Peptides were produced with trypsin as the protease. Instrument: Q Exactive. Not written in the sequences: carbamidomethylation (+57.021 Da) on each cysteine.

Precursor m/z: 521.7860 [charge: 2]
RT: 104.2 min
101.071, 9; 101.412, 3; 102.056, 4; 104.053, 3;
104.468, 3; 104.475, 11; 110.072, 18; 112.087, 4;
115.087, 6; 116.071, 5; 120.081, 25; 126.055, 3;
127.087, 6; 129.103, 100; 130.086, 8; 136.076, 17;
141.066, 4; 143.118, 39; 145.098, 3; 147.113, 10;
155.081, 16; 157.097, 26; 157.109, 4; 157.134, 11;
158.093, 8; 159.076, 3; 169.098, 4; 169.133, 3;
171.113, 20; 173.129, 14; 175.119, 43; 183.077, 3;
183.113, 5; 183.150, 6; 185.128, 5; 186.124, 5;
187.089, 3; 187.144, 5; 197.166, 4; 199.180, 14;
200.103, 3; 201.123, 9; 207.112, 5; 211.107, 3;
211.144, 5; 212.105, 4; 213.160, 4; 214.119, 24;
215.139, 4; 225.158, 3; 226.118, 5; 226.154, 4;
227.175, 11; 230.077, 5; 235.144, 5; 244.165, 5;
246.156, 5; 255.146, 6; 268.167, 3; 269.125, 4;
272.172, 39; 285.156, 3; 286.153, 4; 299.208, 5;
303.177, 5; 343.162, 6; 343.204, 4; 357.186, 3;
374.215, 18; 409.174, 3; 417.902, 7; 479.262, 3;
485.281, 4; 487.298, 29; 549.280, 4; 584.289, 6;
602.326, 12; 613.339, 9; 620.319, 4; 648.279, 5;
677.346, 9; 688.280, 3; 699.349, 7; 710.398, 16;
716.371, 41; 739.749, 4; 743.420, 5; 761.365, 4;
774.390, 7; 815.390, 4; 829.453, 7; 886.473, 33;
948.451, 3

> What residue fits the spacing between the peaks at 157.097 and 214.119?
Measured gap 57.022 versus residue mass 57.021: a match to glycine (G).

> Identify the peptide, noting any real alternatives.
{"GVGLNDLAQR": "firm, 99%"}

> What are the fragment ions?
m/z 101.07: imm Q
m/z 112.09: imm R-NH3
m/z 129.10: a2
m/z 157.10: b2
m/z 157.11: y1-H2O
m/z 158.09: y1-NH3
m/z 175.12: y1
m/z 186.12: a3
m/z 214.12: b3
m/z 285.16: int. GLN
m/z 286.15: y2-NH3
m/z 303.18: y2
m/z 343.16: int. LND
m/z 357.19: y3-NH3
m/z 374.22: y3
m/z 487.30: y4
m/z 602.33: y5
m/z 699.35: y6-NH3
m/z 716.37: y6
m/z 829.45: y7
m/z 886.47: y8

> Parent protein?
DNA polymerase I (polA, A0ABR4REW5), residues 464 to 473.

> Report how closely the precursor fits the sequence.
Calculated m/z 521.7856 implies an error of +0.7 ppm.

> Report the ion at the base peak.
What appears at m/z 129.103 is a2, namely the first 2 residues (GV), charge 1+, minus CO.